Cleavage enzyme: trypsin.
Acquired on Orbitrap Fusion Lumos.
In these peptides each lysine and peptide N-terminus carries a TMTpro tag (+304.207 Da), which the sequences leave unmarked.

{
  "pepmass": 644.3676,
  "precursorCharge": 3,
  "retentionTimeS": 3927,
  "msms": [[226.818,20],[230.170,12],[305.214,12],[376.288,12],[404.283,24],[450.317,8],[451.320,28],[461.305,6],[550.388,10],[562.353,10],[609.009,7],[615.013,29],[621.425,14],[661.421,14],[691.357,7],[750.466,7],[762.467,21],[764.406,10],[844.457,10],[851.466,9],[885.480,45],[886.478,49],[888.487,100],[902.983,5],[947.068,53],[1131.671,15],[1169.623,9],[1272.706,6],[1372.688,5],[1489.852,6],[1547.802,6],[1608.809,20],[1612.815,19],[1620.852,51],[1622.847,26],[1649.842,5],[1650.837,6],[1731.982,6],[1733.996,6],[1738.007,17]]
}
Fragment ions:
- y(1) +K, 451.320
- y(2) +V, 550.388
- y(3) +A, 621.425
- y(8), 1169.623
- y(12)(2+), 764.406
- b(1) +V, 404.283
- b(2) +G, 461.305
- b(3) +T, 562.353
- b(4) +V, 661.421
- b(5) +T, 762.467
- a(1), 376.288
- intact tag, 305.214
Matches:
#1 VGTVTPNVAEAVK plus a potassium ion in place of a proton (+37.956 Da), site not determined	90%
Neutral mass: 1930.081 Da